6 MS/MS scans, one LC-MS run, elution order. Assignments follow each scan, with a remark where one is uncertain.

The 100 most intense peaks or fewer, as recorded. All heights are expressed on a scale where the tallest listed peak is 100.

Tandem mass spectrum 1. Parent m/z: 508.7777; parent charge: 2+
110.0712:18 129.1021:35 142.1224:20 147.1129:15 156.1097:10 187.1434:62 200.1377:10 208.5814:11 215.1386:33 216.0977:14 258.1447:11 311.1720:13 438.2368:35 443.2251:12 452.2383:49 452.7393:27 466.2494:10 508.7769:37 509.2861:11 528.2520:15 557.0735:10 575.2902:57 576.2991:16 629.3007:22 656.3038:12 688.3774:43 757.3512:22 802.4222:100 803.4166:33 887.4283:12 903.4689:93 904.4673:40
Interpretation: ITNIHYQK, 99%
Backbone bonds with an ion: 6 of 7
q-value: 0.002
Assignments: immonium H at 110.07; y1-18 at 129.10; y1 at 147.11; a2 at 187.14; b2 at 215.14; int TN at 216.10; y2-17 at 258.14; b3-18 at 311.17; y3 at 438.24; y7^2 at 452.24; y7^2 M+1 at 452.74; p^2 at 508.78; y4 at 575.29; y4 M+1 at 576.30; y5 at 688.38; y6 at 802.42; y7 at 903.47; y7 M+1 at 904.47

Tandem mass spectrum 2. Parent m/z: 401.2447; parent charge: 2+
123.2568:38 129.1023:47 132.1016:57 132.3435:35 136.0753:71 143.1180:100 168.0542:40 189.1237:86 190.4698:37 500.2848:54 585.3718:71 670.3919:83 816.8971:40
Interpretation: LRETLGL, 90%
Backbone bonds with an ion: 3 of 6
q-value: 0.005
Assignments: y1 at 132.10; y2 at 189.12; b4 at 500.28; b6 at 670.39

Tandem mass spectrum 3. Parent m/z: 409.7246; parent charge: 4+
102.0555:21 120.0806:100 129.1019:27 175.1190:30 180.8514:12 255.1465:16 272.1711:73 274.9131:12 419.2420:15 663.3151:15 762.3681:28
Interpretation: KEIVEFKVDEFPR, 90%
Backbone bonds with an ion: 5 of 12
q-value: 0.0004
Assignments: immonium E at 102.06; immonium F at 120.08; y1 at 175.12; y2-17 at 255.15; y2 at 272.17; y3 at 419.24; y5 at 663.32; y6 at 762.37

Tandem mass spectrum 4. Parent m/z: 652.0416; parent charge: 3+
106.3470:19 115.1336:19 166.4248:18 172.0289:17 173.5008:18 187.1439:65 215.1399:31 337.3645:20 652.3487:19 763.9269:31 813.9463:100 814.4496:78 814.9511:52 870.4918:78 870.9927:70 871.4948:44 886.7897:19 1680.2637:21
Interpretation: TLITNVEIIDATGRRPGK, 60%
Assignments: a2 at 187.14; b2 at 215.14; y15^2 at 813.95; y15^2 M+1 at 814.45; y15^2 M+2 at 814.95; y16^2 at 870.49; y16^2 M+1 at 870.99; y16^2 M+2 at 871.49

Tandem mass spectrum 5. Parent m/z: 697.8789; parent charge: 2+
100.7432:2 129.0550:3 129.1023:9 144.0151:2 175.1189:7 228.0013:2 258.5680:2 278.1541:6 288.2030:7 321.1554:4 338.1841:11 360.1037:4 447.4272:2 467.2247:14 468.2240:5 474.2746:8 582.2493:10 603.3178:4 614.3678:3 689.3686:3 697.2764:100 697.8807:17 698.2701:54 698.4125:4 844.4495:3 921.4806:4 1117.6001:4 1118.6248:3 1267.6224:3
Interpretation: KGAFFLQEPVMK, 90%
Backbone bonds with an ion: 4 of 11
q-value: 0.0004
Assignments: y1-18 at 129.10; y2 at 278.15; y4 at 474.27; y5 at 603.32; p-17^2 at 689.37; p^2 at 697.88; y7 at 844.45; b8 at 921.48; b10 at 1117.60

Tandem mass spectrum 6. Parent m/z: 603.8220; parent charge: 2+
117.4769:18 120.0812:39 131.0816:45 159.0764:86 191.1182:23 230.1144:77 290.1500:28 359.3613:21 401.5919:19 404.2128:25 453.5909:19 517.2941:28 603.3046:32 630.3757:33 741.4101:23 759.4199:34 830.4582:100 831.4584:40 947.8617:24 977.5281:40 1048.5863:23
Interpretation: SAAFAEILADAK, 99%
Backbone bonds with an ion: 7 of 11
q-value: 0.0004
Assignments: immonium F at 120.08; a2 at 131.08; b2 at 159.08; b3 at 230.11; int AAF at 290.15; y4 at 404.21; y5 at 517.29; y6 at 630.38; y7-18 at 741.41; y7 at 759.42; y8 at 830.46; y8 M+1 at 831.46; y9 at 977.53; y10 at 1048.59

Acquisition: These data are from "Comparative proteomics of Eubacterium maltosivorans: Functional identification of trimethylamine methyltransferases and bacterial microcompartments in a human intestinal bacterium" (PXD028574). Taxon: Eubacterium maltosivorans. Cell pellets were sonicated, reduced (DTT), denatured (urea), alkylated (acrylamide), cleaned up by PAC on speedbeads, trypsin-digested overnight; peptides analysed by nanoLC-MS/MS on an Orbitrap Exploris 480. Proteolytic enzyme: trypsin. Run on Orbitrap Exploris 480, fragmented with HCD.